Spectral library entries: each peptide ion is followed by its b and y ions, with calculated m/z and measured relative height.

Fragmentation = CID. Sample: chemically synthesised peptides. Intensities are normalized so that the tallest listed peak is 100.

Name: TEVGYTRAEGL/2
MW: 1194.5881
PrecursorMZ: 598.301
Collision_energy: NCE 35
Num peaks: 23
189.123 8 y2
231.098 70 b2
318.166 2 y3
330.166 28 b3
387.187 9 b4
389.203 6 y4
433.722 2 y8++
439.722 3 b8++
483.256 95 y9++
504.243 34 b9++
532.754 83 b10++
545.304 23 y5
547.777 9 y10++
550.251 19 b5
646.352 45 y6
651.298 5 b6
807.400 16 b7
809.415 25 y7
866.437 100 y8
878.437 19 b8
965.505 91 y9
1007.479 36 b9
1064.501 3 b10

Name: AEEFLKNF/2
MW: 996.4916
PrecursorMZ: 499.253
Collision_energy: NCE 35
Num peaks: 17
166.086 52 y1
201.087 41 b2
261.158 2 y4++
280.129 37 y2
330.130 20 b3
334.692 1 y5++
399.213 14 y6++
408.224 58 y3
416.714 74 b7++
463.735 9 y7++
477.198 60 b4
521.308 26 y4
590.282 40 b5
668.377 40 y5
718.377 36 b6
797.419 65 y6
832.420 100 b7

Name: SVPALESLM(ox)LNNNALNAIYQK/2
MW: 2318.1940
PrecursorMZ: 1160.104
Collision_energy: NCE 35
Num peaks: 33
438.235 41 y3
468.282 2 b5
551.319 12 y4
597.324 2 b6
622.356 13 y5
684.356 2 b7
736.399 26 y6
761.888 4 y13++
797.440 2 b8
849.483 16 y7
920.520 12 y8
926.467 14 y16++
944.476 7 b9
983.009 5 y17++
1034.563 15 y9
1057.560 11 b10
1067.054 100 y19++
1116.588 3 y20++
1148.606 17 y10
1171.603 2 b11
1262.649 32 y11
1285.646 7 b12
1375.733 21 y12
1399.689 7 b13
1470.726 8 b14
1522.768 15 y13
1583.810 9 b15
1635.852 5 y14
1697.853 8 b16
1722.884 10 y15
1768.890 8 b17
1851.927 3 y16
1881.974 23 b18

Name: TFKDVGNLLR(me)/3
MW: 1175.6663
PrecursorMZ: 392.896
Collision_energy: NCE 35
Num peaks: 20
189.135 9 y1
208.155 6 y3++
249.123 16 b2
265.176 8 y4++
293.687 3 y5++
296.160 2 b5++
302.219 62 y2
324.671 6 b6++
343.221 2 y6++
381.693 35 b7++
415.303 37 y3
438.235 14 b8++
464.782 100 y8++
492.245 3 b4
529.346 18 y4
538.317 16 y9++
586.367 3 y5
591.314 6 b5
648.335 8 b6
762.378 10 b7

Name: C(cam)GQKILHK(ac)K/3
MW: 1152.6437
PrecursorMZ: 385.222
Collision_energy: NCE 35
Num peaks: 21
147.113 6 y1
218.059 5 b2
227.642 28 y3++
237.610 3 b4++
284.184 24 y4++
294.152 7 b5++
317.218 26 y2
340.726 14 y5++
346.118 9 b3
350.694 15 b6++
404.774 13 y6++
419.224 7 b7++
454.277 100 y3
468.803 10 y7++
474.213 24 b4
497.314 31 y8++
504.276 10 b8++
567.361 32 y4
587.297 24 b5
680.445 3 y5
700.381 6 b6

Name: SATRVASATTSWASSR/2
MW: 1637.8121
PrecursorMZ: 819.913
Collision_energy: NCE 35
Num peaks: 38
262.151 2 y2
349.183 7 y3
416.225 20 b4
420.220 7 y4
423.227 4 b9++
448.217 4 y8++
473.751 7 b10++
483.736 4 y9++
515.294 11 b5
517.267 11 b11++
527.252 7 y10++
562.770 5 y11++
586.331 14 b6
606.299 14 y5
610.307 4 b12++
612.304 4 y12++
645.826 5 b13++
673.363 18 b7
689.341 4 b14++
690.355 11 y13++
693.331 16 y6
732.857 11 b15++
740.879 12 y14++
744.400 20 b8
776.397 32 y15++
794.379 23 y7
845.448 9 b9
895.427 38 y8
946.495 12 b10
966.464 32 y9
1033.527 25 b11
1053.496 61 y10
1124.533 100 y11
1219.607 20 b12
1223.601 55 y12
1290.644 32 b13
1377.676 11 b14
1464.708 16 b15

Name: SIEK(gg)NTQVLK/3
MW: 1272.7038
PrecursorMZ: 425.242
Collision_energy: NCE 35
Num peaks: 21
147.113 4 y1
201.123 27 b2
260.197 3 y2
286.656 4 b4++
294.689 4 y5++
330.166 3 b3
343.677 4 b5++
351.711 2 y6++
359.265 10 y3
394.201 5 b6++
458.230 4 b7++
472.780 20 y7++
487.324 9 y4
507.764 3 b8++
537.301 100 y8++
564.306 6 b9++
572.304 3 b4
588.372 12 y5
593.843 3 y9++
686.347 3 b5
702.414 3 y6

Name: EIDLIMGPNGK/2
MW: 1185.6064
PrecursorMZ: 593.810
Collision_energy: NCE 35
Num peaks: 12
358.161 54 b3
358.692 5 y7++
415.230 2 y4
471.245 60 b4
472.251 7 y5
472.747 1 y9++
529.289 1 y10++
584.329 13 b5
716.376 100 y7
772.391 4 b7
829.460 66 y8
1040.508 5 b10

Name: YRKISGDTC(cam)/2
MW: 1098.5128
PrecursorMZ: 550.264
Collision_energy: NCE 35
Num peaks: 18
179.048 22 y1
280.096 44 y2
281.179 5 b4++
320.172 12 b2
353.206 10 b6++
395.123 5 y3
448.267 29 b3
452.145 61 y4
461.243 22 b8++
468.732 12 y8++
539.177 12 y5
561.351 22 b4
648.383 15 b5
652.261 5 y6
705.404 15 b6
780.356 29 y7
820.431 100 b7
921.479 24 b8